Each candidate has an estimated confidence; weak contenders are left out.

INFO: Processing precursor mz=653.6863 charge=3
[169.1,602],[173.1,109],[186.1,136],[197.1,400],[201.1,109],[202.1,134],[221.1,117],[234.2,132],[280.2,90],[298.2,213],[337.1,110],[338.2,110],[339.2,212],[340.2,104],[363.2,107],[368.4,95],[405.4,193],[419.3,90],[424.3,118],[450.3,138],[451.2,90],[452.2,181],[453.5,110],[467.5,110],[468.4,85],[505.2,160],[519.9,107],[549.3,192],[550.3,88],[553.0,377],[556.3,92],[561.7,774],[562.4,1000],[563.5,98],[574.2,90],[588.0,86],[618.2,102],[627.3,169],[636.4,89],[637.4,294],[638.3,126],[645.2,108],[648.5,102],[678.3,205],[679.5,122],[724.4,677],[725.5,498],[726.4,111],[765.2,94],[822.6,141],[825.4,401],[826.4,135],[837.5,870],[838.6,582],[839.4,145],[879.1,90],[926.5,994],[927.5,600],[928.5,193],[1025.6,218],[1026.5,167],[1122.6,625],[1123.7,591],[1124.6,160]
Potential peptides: {"AEGKPLAGIPVTFEVSESK": "99%"}
Modified residues: none | Chemical formula: C88H143N21O29 | Error: +0.5 ppm | Share of listed intensity explained: 49% | Cleavages seen: 11 of 18 | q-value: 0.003 | Observed mass: 1958.037 Da | Termini: one end was not made by the enzyme
Identified fragments:
ion	m/z
y2 +SK	234.2
y3 +E	363.2
y4 +S	450.3
y5 +V	549.3
y6 +E	678.3
y7 +F	825.4
y8 +T	926.5
y9 +V	1025.6
y10 +P	1122.6
y10^2+	561.7
y11^2+ +I	618.2
b2 +AE	201.1
b8	724.4
b9 +I	837.5
b9^2+	419.3
y10-H2O^2+	553.0
a2	173.1
y5 iso1	550.3
y7 iso1	826.4
b9 iso1	838.6
y8 iso1	927.5
y9 iso1	1026.5

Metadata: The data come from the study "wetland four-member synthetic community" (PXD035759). Experimental condition: organism: Ruminiclostridium cellulolyticum + Desulfovibrio vulgaris + Methanospirillum hungatei + Methanosaeta concilii; strain: H10 + Hildenborough + JF-1 + GP6; material: cells (quad-culture cell pellet); medium: modified VM medium with 10 g/L cellulose. Enzyme: trypsin. The instrument was LTQ Orbitrap Elite, and the fragmentation method was HCD. Fragments were measured at unit resolution, so match them within 0.5 m/z.